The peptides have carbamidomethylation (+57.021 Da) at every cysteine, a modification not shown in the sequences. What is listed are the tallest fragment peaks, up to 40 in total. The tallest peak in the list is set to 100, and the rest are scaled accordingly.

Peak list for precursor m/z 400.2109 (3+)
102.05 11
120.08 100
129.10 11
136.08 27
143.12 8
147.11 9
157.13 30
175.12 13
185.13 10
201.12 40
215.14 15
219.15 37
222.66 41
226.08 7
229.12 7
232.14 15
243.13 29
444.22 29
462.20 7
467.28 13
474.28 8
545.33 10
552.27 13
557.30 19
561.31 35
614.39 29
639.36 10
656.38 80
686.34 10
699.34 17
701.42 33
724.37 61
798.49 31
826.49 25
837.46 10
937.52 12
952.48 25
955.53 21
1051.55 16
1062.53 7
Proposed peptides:
#1 ENEGIPDLRR 0.99
Modified residues: none
Chemical formula: C49H83N17O18
Mass error: +0.6 ppm
Share of listed intensity explained: 24%
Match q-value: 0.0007
Neutral mass: 1197.611 Da
Assignments:
| m/z | ion |
|---|---|
| 175.12 | y1 |
| 222.66 | y3 2+ |
| 656.38 | y5 |
| 826.49 | y7 |
| 955.53 | y8 |
| 639.36 | y5-NH3 |
| 937.52 | y8-H2O |
| 226.08 | b2-H2O |
| 102.05 | a1 |

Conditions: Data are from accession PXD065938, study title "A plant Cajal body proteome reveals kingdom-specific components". Sample origin: Nicotiana benthamiana. Recorded for this sample: material: leaf nuclear fractions and isolated Cajal bodies; extract: fluorescence-activated sorted nuclei and particles, crosslink reversed; method: label-free, Orbitrap Exploris 480, top20 HCD; pooled peak list. The proteins underwent trypsin digestion. Peaks come from MaxQuant's processed lists, in which most multiply charged fragments are given as 1+.